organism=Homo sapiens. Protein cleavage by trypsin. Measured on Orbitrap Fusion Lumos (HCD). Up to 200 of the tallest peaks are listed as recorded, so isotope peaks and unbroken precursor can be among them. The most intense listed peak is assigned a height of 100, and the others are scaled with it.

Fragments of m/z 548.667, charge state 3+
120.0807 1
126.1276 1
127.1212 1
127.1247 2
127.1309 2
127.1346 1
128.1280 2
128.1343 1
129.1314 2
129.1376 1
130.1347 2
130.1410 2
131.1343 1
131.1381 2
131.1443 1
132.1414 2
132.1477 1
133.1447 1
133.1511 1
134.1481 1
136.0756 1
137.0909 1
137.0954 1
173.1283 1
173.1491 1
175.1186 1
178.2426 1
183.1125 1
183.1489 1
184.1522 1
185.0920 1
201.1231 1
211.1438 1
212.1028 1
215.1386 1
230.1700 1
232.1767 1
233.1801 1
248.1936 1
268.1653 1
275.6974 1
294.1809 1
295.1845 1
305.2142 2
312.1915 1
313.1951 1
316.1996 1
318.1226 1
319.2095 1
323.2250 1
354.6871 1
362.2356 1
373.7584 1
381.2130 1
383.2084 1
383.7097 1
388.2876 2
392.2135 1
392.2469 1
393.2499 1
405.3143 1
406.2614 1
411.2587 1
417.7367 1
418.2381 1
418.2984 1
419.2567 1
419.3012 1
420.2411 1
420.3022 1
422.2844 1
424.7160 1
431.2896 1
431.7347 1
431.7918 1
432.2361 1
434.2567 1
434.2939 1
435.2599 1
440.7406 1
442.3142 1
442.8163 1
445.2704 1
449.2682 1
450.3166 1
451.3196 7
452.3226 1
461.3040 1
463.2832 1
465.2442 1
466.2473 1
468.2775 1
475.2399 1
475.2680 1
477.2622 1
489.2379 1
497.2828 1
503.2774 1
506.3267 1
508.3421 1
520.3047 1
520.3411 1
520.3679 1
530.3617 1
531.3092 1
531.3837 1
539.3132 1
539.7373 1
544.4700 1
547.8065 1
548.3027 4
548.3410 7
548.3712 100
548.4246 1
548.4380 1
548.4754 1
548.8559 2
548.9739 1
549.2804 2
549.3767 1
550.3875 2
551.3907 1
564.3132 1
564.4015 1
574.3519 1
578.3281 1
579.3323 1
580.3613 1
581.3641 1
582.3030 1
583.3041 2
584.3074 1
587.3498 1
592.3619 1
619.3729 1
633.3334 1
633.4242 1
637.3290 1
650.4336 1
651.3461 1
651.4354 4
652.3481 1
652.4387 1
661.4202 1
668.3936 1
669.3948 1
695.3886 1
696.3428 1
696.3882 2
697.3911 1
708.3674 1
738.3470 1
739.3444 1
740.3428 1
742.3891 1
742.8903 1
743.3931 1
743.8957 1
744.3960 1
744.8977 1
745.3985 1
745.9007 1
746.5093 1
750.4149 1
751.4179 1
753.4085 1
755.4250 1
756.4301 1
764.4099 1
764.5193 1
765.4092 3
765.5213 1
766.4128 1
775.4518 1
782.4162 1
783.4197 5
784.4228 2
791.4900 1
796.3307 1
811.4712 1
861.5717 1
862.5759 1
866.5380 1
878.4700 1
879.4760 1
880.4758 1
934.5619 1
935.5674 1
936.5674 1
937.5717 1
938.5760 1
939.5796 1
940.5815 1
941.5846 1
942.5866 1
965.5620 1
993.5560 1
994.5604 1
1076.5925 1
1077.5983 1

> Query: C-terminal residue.
Lysine (K).

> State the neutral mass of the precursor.
1642.979 Da, the result of (m/z minus 1.00728) times 3.

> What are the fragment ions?
y1 at 451.3196, y2 at 550.3875, y2++ at 275.6974, y3 at 651.4354, y4 at 764.5193, y5 at 861.5717, y5++ at 431.2896, b1 at 468.2775, b2 at 583.3041, b3 at 696.3882, b4 at 783.4197, b5 at 880.4758, b6 at 993.5560, y1-NH3 at 434.2939, y3-H2O at 633.4242, y4-H2O at 746.5093, y4-H2O++ at 373.7584, y5-H2O++ at 422.2844, b4-H2O at 765.4092, b7-H2O at 1076.5925, a3 at 668.3936, a4 at 755.4250, a6 at 965.5620, internal LS-CO at 173.1283, internal LS-H2O at 183.1125, internal PI-CO at 183.1489, internal SP at 185.0920, internal LS at 201.1231, internal PI at 211.1438, internal IT at 215.1386, internal PIT-H2O at 294.1809, internal PIT at 312.1915, internal LSPI at 411.2587, immonium Y at 136.0756, cleaved tag at 305.2142, reporter at 126.1276, reporter at 127.1212, reporter at 127.1247, reporter at 127.1309, reporter at 127.1346, reporter at 128.1280, reporter at 128.1343, reporter at 129.1314, reporter at 129.1376, reporter at 130.1347, reporter at 130.1410, reporter at 131.1343, reporter at 131.1381, reporter at 131.1443, reporter at 132.1414, reporter at 132.1477, reporter at 133.1447, reporter at 133.1511, reporter at 134.1481, internal PI-CO isotope at 184.1522, internal PIT-H2O isotope at 295.1845, internal PIT isotope at 313.1951, y5++ isotope at 431.7918, y1 isotope at 452.3226, y2 isotope at 551.3907, b2 isotope at 584.3074, y3 isotope at 652.4387, a3 isotope at 669.3948, b3 isotope at 697.3911, a4 isotope at 756.4301, y4 isotope at 765.5213, b4-H2O isotope at 766.4128, b4 isotope at 784.4228, y5 isotope at 862.5759, b6 isotope at 994.5604, b7-H2O isotope at 1077.5983

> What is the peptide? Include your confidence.
(tmtpro)-YDLSPITVK(tmtpro)
P(correct): 99%

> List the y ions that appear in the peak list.
y1, y2, y3, y4 and y5.

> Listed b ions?
b1, b2, b3, b4, b5 and b6.

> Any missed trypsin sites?
Zero missed sites.

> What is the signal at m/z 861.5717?
m/z 861.5717 corresponds to y5, i.e. the last 5 residues (PITVK), charge 1+.